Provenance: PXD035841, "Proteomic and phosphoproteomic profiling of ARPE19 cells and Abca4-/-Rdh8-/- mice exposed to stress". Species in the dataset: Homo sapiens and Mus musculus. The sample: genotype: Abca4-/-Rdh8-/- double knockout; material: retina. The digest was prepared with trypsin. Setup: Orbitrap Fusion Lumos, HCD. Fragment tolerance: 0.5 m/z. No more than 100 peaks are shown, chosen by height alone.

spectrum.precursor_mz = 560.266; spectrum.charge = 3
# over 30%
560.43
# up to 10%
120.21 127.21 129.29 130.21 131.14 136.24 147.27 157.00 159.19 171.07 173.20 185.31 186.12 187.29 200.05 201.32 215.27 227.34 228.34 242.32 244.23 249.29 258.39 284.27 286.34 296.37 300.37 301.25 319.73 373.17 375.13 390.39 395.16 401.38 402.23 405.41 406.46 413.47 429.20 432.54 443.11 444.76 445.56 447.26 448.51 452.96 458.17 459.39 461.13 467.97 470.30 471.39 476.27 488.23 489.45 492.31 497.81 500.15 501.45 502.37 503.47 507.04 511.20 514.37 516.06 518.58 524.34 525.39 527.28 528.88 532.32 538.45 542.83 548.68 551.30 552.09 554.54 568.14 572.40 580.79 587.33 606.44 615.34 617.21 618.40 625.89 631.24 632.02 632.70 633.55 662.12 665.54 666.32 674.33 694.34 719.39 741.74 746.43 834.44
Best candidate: EALSNDTTESLAANSR
Match probability: 60%
Runners-up: other [40%]
Measured neutral mass: 1677.776 Da
Fragment assignments: 447.26 is y4; 518.58 is y5; 201.32 is b2; 401.38 is b4; 617.21 is b12^2+; 286.34 is a3; 554.54 is precursor-18^3+